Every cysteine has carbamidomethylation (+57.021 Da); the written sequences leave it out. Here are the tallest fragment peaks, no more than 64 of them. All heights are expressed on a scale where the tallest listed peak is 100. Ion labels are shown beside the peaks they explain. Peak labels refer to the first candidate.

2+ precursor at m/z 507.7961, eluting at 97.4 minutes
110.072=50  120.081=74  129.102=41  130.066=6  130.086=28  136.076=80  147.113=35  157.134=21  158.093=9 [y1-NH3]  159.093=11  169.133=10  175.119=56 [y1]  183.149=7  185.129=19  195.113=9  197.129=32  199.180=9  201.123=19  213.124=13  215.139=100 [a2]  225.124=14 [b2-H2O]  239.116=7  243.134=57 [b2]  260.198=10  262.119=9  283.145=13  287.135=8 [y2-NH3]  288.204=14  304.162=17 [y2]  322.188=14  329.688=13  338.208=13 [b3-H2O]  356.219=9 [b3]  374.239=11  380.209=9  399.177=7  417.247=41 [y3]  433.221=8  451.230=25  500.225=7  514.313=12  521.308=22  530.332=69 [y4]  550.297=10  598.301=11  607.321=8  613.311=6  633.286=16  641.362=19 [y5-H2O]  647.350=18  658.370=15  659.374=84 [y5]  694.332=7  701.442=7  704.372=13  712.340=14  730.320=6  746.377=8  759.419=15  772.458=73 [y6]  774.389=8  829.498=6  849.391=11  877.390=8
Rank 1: ELLELLER, probability 99%
Calculated monoisotopic mass: 1013.5757 Da
Matched intensity: 41%
Neutral mass: 1013.578 Da

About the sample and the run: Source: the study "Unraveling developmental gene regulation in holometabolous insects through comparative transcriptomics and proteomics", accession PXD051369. Origin (species): Bombyx mori. Cryo-milled whole animals lysed in LDS/DTT, short NuPAGE gel run, in-gel trypsin digestion, C18 StageTips; 50 cm C18 nanoLC, Orbitrap Exploris 480, positive mode, top-20 DDA; MaxQuant LFQ. Sample details: material: whole animal; time: egg, freshly laid (white); stage: egg. The enzyme used for digestion was trypsin. Spectra from Orbitrap Exploris 480, fragmentation method HCD.